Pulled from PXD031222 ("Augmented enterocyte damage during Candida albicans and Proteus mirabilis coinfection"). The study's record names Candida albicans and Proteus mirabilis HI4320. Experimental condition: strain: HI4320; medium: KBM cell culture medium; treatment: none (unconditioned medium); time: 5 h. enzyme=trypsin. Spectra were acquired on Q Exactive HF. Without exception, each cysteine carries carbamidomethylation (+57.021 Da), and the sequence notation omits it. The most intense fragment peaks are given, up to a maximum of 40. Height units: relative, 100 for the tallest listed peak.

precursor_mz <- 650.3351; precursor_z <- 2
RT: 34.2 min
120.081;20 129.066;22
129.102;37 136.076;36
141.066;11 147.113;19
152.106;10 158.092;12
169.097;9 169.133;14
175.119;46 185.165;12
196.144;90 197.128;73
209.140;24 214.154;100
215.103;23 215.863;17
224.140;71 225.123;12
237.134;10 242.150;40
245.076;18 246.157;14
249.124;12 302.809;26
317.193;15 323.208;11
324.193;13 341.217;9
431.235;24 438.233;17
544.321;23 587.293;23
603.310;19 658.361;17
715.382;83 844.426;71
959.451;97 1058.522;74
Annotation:
mz,ion
175.12,y1 +R
246.16,y2 +A
317.19,y3 +A
431.24,y4 +N
544.32,y5 +I
658.36,y6 +N
715.38,y7 +G
844.43,y8 +E
959.45,y9 +D
1058.52,y10 +V
242.15,b2 +QL
341.22,b3 +V
158.09,y1-NH3
224.14,b2-H2O
225.12,b2-NH3
323.21,b3-H2O
324.19,b3-NH3
438.23,b4-H2O
214.15,a2
215.10,VD internal
245.08,DE internal
Sequences that fit: {"QLVDEGNINAAR": "secure"}
Modifications: none; Elemental formula: C53H90N18O20; Matched intensity: 62%; Protein match: Polyamine export protein (PMI3388, B4F289); Location: 35-46; Species: Proteus mirabilis; Order not fixed by the main ion series: Q1-L2